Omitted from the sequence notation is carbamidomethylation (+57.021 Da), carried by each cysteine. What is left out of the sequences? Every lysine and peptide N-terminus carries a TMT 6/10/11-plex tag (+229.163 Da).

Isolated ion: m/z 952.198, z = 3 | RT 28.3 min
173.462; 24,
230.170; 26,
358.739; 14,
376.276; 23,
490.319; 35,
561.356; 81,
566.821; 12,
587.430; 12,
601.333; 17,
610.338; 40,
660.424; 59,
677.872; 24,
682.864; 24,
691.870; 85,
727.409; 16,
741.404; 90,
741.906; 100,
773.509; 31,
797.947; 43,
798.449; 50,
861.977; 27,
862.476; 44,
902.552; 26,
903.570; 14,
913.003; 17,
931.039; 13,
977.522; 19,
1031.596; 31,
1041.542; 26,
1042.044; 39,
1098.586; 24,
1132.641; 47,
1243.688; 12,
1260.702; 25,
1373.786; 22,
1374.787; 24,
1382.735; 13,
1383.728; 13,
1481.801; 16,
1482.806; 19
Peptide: KQGGSQ[+0.9840]SSYVLQTEELVANK
Estimated confidence: 50%
Other candidates: KQ[+0.9840]GGSQSSYVLQTEELVANK, 35%
Protein match: Semenogelin-1 (SEMG1, P04279)
Organism: Homo sapiens
Observed mass: 2853.572 Da
Annotated peaks (first sequence): [(230.170, "whole tag"), (376.276, "y1+"), (490.319, "y2+"), (561.356, "y3+"), (566.821, "b7++"), (587.430, "b1+"), (601.333, "b8-H2O++"), (610.338, "b8++"), (660.424, "y4+"), (682.864, "b9-H2O++"), (691.870, "b9++"), (741.404, "b10++"), (741.906, "b10++ isotope"), (773.509, "y5+"), (797.947, "b11++"), (798.449, "b11++ isotope"), (861.977, "b12++"), (862.476, "b12++ isotope"), (902.552, "y6+"), (1031.596, "y7+"), (1041.542, "b15++"), (1042.044, "y17++"), (1132.641, "b7+"), (1260.702, "y9+"), (1373.786, "y10+"), (1374.787, "y10+ isotope"), (1382.735, "b9+"), (1383.728, "b9+ isotope"), (1481.801, "b10+"), (1482.806, "b10+ isotope")]

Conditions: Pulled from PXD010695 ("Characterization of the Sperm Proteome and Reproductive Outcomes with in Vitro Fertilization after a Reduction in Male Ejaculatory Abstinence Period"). Sample from Homo sapiens. Sample details: material: sperm from semen; clinical group: normal. Enzymatic digestion was performed using trypsin. Fragmentation: HCD; instrument: Orbitrap Fusion.